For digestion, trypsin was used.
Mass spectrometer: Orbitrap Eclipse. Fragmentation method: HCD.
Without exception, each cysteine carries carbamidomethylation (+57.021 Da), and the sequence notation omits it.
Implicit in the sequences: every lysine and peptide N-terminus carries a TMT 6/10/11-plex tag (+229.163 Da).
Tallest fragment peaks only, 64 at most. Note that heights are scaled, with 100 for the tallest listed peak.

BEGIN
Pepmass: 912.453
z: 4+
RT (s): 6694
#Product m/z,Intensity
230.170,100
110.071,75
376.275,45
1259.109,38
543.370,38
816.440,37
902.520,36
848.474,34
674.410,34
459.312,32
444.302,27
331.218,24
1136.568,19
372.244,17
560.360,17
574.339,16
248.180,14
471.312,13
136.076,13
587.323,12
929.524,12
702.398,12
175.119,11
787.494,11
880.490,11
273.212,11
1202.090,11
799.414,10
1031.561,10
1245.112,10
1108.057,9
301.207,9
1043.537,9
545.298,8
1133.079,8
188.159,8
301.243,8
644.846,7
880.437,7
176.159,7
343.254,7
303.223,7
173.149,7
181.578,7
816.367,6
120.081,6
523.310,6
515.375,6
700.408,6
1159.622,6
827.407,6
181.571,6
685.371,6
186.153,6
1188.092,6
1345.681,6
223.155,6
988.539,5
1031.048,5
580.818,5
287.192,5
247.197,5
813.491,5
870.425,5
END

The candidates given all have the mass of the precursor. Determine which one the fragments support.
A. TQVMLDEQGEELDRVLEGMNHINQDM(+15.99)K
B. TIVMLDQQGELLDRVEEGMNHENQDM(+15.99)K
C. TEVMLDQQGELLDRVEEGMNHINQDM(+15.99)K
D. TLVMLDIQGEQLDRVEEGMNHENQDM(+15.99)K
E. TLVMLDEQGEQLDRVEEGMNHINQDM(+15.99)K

E, peptide TLVMLDEQGEQLDRVEEGMNHINQDM(+15.99)K. Tally of matched b and y ions: 9 for A, 9 for B, 9 for C, 10 for D and 17 for E.

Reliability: confident
Ion assignments: 110.071 (imm(H)), 230.170 (whole tag), 303.223 (a1), 331.218 (b1), 376.275 (y1), 444.302 (b2), 459.312 (y2-CH4SO), 515.375 (a3), 523.310 (y2), 543.370 (b3), 574.339 (y3-CH4SO), 674.410 (b4), 702.398 (y4-CH4SO), 787.494 (b5), 816.440 (y5-CH4SO), 880.437 (y5), 902.520 (b6), 929.524 (y6-CH4SO), 1031.561 (b7), 1043.537 (b16(2+)), 1108.057 (b17(2+)), 1136.568 (b18(2+)), 1159.622 (b8), 1202.090 (b19(2+)), 1259.109 (b20(2+)), 1345.681 (b10)